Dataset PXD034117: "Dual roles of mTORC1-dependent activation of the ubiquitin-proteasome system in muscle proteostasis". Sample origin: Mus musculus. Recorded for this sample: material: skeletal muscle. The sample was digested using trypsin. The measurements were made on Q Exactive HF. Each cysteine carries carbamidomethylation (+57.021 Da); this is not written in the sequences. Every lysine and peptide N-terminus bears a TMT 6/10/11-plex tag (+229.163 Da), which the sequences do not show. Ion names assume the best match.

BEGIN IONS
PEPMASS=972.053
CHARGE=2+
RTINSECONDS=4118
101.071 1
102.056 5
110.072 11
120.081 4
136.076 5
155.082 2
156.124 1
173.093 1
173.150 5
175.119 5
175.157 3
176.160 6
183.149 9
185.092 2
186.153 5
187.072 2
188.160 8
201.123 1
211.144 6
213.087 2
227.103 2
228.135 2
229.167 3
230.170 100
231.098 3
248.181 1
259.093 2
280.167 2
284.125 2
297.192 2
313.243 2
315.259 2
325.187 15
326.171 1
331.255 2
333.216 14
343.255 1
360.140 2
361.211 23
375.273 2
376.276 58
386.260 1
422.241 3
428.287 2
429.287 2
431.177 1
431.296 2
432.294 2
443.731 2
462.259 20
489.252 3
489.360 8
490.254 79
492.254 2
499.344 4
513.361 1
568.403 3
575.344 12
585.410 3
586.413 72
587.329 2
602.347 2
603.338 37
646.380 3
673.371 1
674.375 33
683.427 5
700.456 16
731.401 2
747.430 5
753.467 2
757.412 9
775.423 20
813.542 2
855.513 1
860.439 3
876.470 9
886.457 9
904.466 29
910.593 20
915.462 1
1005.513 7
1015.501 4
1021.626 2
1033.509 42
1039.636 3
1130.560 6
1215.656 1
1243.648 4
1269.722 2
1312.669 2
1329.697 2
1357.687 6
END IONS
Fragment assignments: 102.056 (Imm-E), 155.082 (int AT-H2O), 173.093 (int AT), 183.149 (int PL-CO), 211.144 (int PL), 213.087 (int TE-H2O), 227.103 (int EP), 228.135 (int LN), 230.170 (intact tag), 231.098 (int TE), 259.093 (int EE), 325.187 (int PLN), 333.216 (a1), 360.140 (int TEE), 361.211 (b1), 376.276 (y1), 422.241 (int PLNP), 431.177 (int ATEE), 462.259 (a2), 489.360 (y2), 490.254 (b2), 568.403 (y3-H2O), 575.344 (a3), 586.413 (y3), 603.338 (b3), 646.380 (a4), 674.375 (b4), 683.427 (y4-NH3), 700.456 (y4), 747.430 (a5), 757.412 (b5-H2O), 775.423 (b5), 813.542 (y5), 876.470 (a6), 886.457 (b6-H2O), 904.466 (b6), 910.593 (y6), 1005.513 (a7), 1015.501 (b7-H2O), 1021.626 (y7-H2O), 1033.509 (b7), 1039.636 (y7), 1130.560 (b8), 1215.656 (a9), 1243.648 (b9), 1269.722 (y9), 1329.697 (a10), 1357.687 (b10)
Likeliest peptide: MEIATEEPLNPIK
Reliability: 99%
Other contenders: none found
Calculated monoisotopic mass: 1942.0851 Da
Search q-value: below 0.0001
Precursor neutral mass: 1942.091 Da
Order not fixed by the main ion series: none